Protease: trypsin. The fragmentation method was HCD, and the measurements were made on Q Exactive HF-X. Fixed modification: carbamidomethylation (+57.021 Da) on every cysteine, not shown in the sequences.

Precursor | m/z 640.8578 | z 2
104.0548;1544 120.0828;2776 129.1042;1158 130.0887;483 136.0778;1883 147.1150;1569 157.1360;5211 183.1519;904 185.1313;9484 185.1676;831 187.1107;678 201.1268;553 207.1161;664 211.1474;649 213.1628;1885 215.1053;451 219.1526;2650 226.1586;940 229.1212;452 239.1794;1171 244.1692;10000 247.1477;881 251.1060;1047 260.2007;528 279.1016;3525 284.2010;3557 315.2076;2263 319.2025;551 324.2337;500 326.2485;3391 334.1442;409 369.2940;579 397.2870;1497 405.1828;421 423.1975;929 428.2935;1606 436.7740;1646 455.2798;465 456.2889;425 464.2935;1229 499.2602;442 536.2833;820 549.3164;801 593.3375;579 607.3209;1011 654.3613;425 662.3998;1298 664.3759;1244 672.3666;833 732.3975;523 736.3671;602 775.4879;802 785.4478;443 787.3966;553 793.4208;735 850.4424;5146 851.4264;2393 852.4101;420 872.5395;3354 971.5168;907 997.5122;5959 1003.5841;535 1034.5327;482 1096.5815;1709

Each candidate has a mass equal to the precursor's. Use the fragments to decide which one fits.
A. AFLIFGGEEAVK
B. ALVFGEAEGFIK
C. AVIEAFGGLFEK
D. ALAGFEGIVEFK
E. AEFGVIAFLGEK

Choice B, ALVFGEAEGFIK.

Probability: 99%
Fragment assignments:
120.0828 → F immonium
129.1042 → y1-H2O
130.0887 → y1-NH3
147.1150 → y1
157.1360 → a2
185.1313 → b2
260.2007 → y2
284.2010 → b3
334.1442 → internal-FGE
405.1828 → internal-FGEA
464.2935 → y4
499.2602 → y9^2+
593.3375 → y5
664.3759 → y6
793.4208 → y7
850.4424 → y8
997.5122 → y9
1096.5815 → y10
Looks chimeric with: DKLVESIADVDEAIM[+15.9949]EK [z=3] - y3 423.1975, b4 456.2889, y4 536.2833, y5 607.3209, b6 672.3666, y6 736.3671, b7 785.4478, b9 971.5168